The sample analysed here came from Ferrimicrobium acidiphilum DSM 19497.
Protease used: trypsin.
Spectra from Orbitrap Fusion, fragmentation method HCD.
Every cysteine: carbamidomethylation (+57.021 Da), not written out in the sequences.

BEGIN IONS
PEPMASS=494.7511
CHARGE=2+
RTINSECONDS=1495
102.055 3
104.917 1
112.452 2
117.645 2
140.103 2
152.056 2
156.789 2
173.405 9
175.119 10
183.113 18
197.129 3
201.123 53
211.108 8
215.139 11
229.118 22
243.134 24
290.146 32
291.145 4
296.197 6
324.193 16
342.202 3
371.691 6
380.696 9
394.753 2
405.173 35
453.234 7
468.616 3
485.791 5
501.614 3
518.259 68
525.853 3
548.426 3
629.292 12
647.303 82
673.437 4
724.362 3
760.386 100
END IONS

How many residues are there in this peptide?
The peptide is 8 residues long.

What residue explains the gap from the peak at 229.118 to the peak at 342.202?
The step is 113.084; leucine or isoleucine (L/I) has residue mass 113.084 and matches it.

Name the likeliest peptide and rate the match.
EVLEIDDR
Confidence: confident, 99%

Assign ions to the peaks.
175.119 → y1
290.146 → y2
405.173 → y3
518.259 → y4
647.303 → y5
760.386 → y6
380.696 → y6^2
229.118 → b2
342.202 → b3
629.292 → y5-H2O
371.691 → y6-H2O^2
211.108 → b2-H2O
324.193 → b3-H2O
453.234 → b4-H2O
102.055 → a1
201.123 → a2
215.139 → int. LE-CO
243.134 → int. LE